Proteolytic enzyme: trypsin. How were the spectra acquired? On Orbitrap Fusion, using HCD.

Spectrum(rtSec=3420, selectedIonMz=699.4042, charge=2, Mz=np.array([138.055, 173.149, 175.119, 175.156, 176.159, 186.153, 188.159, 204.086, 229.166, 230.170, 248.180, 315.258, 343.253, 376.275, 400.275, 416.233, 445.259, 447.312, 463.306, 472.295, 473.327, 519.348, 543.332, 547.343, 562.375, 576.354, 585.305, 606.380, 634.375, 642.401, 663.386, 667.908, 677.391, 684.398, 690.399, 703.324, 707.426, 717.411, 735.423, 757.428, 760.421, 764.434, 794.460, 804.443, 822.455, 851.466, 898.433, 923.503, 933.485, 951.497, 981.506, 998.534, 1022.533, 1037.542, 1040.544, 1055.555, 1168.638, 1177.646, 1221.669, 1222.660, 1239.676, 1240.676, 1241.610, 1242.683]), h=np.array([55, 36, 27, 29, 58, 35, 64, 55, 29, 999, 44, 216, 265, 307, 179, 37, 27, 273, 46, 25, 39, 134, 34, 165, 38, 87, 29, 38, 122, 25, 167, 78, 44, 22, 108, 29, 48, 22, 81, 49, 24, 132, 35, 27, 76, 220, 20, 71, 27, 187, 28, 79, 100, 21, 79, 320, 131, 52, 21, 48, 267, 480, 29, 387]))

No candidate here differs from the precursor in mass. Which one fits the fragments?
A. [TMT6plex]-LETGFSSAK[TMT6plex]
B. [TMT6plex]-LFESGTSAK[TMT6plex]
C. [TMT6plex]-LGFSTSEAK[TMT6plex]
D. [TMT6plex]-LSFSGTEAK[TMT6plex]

Chosen: C ([TMT6plex]-LGFSTSEAK[TMT6plex]). Number of matched b and y ions: 7 for A, 6 for B, 16 for C and 9 for D.

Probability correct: 99%
Assigned peaks:
y1 376.275
y2 447.312
y3 576.354
y4 663.386
y5 764.434
y6 851.466
y7 998.534
y8 1055.555
b1 343.253
b2 400.275
b3 547.343
b4 634.375
b5 735.423
b6 822.455
b7 951.497
b8 1022.533
y7-NH3 981.506
y8-H2O 1037.542
b5-H2O 717.411
b6-H2O 804.443
b7-H2O 933.485
a1 315.258
a3 519.348
a4 606.380
a5 707.426
a6 794.460
a7 923.503
p-H2O(2+) 690.399
whole tag 230.170